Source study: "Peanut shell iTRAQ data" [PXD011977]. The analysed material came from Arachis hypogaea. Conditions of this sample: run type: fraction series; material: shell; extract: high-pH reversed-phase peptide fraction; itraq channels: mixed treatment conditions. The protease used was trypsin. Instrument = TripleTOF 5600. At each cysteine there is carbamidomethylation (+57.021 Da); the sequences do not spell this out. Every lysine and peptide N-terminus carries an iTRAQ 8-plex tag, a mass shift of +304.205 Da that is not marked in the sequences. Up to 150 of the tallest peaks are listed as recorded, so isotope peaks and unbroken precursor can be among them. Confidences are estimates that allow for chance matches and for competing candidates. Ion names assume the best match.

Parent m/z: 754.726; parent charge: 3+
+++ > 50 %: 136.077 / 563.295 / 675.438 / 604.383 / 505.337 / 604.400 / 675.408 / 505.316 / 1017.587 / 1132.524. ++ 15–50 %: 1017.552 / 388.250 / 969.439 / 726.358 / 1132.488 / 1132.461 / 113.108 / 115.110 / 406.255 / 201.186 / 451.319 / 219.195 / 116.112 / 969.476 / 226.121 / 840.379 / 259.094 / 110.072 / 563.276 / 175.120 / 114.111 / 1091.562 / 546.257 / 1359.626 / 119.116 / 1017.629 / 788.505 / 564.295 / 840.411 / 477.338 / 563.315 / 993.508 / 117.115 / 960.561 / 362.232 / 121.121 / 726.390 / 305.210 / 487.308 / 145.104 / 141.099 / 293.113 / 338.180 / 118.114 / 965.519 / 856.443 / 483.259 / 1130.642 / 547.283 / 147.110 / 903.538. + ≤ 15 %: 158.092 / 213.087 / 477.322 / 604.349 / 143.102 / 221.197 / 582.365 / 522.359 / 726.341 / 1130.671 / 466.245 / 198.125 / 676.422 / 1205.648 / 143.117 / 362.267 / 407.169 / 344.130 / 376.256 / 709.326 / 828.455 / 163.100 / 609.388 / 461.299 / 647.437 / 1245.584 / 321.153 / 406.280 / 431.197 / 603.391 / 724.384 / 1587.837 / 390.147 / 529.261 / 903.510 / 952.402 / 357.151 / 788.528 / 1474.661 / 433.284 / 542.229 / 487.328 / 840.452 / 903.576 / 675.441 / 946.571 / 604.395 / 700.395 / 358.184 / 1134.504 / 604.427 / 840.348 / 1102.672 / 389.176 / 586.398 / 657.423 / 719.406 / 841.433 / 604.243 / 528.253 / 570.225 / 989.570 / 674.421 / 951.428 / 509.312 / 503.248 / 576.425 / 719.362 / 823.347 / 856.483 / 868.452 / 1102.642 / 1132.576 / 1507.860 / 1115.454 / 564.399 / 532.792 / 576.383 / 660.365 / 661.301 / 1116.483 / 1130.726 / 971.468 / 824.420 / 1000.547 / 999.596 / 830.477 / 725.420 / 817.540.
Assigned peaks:
* 113.108 = tag reporter
* 114.111 = tag reporter
* 115.110 = tag reporter
* 116.112 = tag reporter
* 117.115 = tag reporter
* 118.114 = tag reporter
* 119.116 = tag reporter
* 121.121 = tag reporter
* 136.077 = immonium Y
* 158.092 = y1-17
* 175.120 = y1
* 321.153 = y2-17
* 338.180 = y2
* 406.255 = b1
* 466.245 = y3
* 477.338 = a2
* 487.328 = b2-18
* 505.337 = b2
* 546.257 = y4-17
* 563.295 = y4
* 564.295 = y4 13C
* 586.398 = b3-18
* 604.400 = b3
* 647.437 = a4
* 657.423 = b4-18
* 675.438 = b4
* 709.326 = y5-17
* 726.358 = y5
* 788.528 = b5
* 840.411 = y6
* 903.538 = b6
* 951.428 = y7-18
* 952.402 = y7-17
* 960.561 = b7
* 969.439 = y7
* 999.596 = b8-18
* 1017.587 = b8
* 1102.672 = a9
* 1130.671 = b9
* 1132.524 = y8
* 1245.584 = y9
* 1359.626 = y11
* 1474.661 = y12
Likeliest peptide: TVVAIDGGLYENYPQYR [very high]
Modified residues: only the fixed ones; Formula: C96[13C]7H156N25[15N]O31; Calculated mass: 2261.1635 Da; Intensity explained: 42%; Species: Arachis hypogaea; Measured neutral mass: 2261.156 Da; Order taken from the database: none